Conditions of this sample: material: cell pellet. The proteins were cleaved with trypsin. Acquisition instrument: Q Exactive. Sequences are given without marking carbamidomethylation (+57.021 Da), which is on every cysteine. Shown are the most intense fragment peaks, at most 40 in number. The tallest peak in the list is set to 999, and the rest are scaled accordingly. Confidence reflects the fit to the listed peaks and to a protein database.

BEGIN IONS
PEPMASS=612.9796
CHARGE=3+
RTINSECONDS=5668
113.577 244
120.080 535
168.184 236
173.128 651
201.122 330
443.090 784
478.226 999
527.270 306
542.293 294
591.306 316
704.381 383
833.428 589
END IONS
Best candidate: SLADLEEFVELISSER, probability 90%
Modifications: none
Chemical formula: C80H129N19O30
Mass error: +0.9 ppm
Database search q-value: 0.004
Neutral mass: 1835.917 Da
Ion assignments: 120.08: imm F, 173.13: a2, 201.12: b2, 478.23: y4, 591.31: y5, 704.38: y6, 833.43: y7